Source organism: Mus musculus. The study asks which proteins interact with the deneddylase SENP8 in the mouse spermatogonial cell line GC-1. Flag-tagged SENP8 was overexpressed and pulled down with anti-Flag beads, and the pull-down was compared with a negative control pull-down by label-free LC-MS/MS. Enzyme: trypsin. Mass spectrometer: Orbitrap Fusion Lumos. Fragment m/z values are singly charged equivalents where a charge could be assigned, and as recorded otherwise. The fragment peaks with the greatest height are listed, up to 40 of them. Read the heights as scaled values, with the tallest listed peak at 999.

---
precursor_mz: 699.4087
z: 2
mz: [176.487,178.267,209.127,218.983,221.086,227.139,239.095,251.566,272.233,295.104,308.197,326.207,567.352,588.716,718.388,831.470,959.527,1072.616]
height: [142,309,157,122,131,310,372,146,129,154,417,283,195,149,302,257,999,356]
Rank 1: [Delta:H(2)C(2)]-LSVLGAITSVQQR
Reliability: 40%
Precursor neutral mass: 1396.803 Da
Ions assigned: [(718.388, "y6+"), (831.470, "y7+"), (959.527, "y9+"), (1072.616, "y10+"), (227.139, "b2+"), (326.207, "b3+"), (567.352, "b6+"), (209.127, "b2-H2O+"), (308.197, "b3-H2O+")]